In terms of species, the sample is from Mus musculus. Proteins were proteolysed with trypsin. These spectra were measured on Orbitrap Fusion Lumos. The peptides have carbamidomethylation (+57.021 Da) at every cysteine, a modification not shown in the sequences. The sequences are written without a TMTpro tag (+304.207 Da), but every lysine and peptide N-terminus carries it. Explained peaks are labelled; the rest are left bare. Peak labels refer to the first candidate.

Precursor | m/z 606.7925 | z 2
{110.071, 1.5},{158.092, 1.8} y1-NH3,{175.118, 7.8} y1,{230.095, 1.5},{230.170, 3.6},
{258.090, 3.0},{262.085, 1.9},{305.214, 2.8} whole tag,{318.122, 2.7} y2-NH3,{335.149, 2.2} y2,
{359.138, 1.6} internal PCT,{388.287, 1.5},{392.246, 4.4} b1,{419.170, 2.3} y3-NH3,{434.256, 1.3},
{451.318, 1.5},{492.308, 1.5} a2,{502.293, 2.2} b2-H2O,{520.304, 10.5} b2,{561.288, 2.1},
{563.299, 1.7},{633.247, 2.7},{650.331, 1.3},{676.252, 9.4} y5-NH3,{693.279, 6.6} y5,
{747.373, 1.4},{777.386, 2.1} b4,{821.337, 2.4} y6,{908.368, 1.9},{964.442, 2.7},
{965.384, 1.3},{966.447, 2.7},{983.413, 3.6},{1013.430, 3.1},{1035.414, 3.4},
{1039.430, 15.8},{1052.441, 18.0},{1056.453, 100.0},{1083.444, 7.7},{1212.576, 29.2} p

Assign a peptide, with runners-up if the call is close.
  SQPCTCR [99%]

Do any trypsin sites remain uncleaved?
No missed cleavages.

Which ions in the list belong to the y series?
y1, y2, y5 and y6.

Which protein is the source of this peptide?
CMP-N-acetylneuraminate-beta-galactosamide-alpha-2,3-sialyltransferase 1 (St3gal1, P54751), residues 53 to 59 (other genes whose proteins hold it: 1).